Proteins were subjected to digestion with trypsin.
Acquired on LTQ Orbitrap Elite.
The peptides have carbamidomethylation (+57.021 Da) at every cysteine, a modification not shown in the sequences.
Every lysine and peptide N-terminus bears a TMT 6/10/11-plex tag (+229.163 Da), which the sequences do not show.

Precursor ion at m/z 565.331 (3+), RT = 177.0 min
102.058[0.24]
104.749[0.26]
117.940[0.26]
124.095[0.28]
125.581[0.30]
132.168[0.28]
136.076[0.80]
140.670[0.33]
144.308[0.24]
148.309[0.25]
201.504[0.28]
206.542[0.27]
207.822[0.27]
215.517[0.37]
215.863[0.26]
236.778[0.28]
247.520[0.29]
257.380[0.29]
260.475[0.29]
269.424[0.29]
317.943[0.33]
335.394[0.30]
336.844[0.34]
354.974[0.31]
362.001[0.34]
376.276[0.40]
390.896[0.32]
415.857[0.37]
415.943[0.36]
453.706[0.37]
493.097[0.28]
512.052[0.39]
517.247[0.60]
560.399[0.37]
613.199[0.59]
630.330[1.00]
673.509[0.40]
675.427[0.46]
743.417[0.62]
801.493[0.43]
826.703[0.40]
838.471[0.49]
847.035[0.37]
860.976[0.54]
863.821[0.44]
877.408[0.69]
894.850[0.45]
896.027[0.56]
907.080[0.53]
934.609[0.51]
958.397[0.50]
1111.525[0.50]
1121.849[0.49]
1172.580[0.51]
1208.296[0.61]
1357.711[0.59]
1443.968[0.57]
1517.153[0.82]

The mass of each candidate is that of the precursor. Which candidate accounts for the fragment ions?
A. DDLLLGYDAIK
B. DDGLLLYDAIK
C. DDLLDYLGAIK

Answer: B
b and y ions matched: 4 for A, 6 for B and 2 for C.

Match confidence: 0.99
What each peak is:
376.276: y1
560.399: y3
675.427: y4
517.247: b3
630.330: b4
743.417: b5
136.076: Imm-Y